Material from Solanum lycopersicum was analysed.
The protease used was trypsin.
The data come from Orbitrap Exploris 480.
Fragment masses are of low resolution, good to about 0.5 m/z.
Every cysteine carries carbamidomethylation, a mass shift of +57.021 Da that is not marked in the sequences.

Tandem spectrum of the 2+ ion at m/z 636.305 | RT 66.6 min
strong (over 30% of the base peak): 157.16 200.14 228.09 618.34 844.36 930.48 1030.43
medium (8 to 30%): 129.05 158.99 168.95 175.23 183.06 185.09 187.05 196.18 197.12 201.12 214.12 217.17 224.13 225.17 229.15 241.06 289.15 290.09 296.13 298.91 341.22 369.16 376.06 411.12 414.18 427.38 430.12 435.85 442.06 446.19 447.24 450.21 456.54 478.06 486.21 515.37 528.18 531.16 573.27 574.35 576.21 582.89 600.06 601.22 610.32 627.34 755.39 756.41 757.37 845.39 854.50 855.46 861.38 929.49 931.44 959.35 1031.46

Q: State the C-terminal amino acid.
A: R = arginine.

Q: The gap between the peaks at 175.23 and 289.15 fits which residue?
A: Difference 113.92, in line with asparagine (N) (residue mass 114.04).

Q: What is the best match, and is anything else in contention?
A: QLADSFYGTNR (confidence 99%)

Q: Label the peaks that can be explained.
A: 1030.43: y9+ | 844.36: y7+ | 157.16: y1-H2O+ | 447.24: y4+ | 627.34: precursor-H2O++ | 959.35: y8+ | 610.32: y5+ | 175.23: y1+ | 214.12: a2+ | 225.17: b2-NH3+ | 757.37: y6+ | 1031.46: y9+ isotope | 289.15: y2+ | 411.12: b4-NH3+ | 296.13: b3-NH3+ | 845.39: y7+ isotope | 224.13: b2-H2O+

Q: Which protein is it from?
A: Plastid lipid associated protein CHRC (ChrC, Q0ZPA3), residues 105 to 115; it is shared, with other genes numbering 1.